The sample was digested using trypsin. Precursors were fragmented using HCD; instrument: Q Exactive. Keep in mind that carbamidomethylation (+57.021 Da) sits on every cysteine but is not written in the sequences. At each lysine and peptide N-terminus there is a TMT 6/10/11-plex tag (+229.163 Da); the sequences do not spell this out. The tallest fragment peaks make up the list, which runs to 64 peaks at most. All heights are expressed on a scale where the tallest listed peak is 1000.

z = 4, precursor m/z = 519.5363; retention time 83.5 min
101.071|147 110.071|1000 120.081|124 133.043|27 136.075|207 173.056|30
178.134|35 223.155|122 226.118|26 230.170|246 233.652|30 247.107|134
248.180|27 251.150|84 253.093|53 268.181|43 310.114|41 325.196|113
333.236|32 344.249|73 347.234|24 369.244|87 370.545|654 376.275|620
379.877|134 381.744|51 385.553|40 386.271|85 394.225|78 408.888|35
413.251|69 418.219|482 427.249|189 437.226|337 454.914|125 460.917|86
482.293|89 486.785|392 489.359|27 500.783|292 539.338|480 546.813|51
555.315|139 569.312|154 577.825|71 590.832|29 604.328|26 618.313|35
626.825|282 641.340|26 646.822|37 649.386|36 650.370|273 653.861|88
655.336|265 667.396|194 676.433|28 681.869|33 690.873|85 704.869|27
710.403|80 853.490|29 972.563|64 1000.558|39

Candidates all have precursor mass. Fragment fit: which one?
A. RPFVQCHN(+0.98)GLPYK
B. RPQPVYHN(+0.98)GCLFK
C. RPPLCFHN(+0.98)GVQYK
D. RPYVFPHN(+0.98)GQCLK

Final answer: C, RPPLCFHN(+0.98)GVQYK.

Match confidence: 0.99
Assignments:
- Q immonium, 101.071
- H immonium, 110.071
- F immonium, 120.081
- C(cam) immonium, 133.043
- Y immonium, 136.075
- N(+0.98)G internal, 173.056
- intact tag, 230.170
- b2-NH3(2+), 233.652
- HN(+0.98) internal, 253.093
- HN(+0.98)G internal, 310.114
- b4(2+), 347.234
- y1, 376.275
- b7(3+), 379.877
- b1, 386.271
- b8(3+), 418.219
- b5(2+), 427.249
- b9(3+), 437.226
- b6(2+), 500.783
- y2, 539.338
- b7(2+), 569.312
- b8-NH3(2+), 618.313
- b8(2+), 626.825
- b9-NH3(2+), 646.822
- y3-H2O, 649.386
- y3-NH3, 650.370
- b9(2+), 655.336
- y3, 667.396
- b4-NH3, 676.433
- b10(2+), 704.869
- b5, 853.490
- a6, 972.563
- b6, 1000.558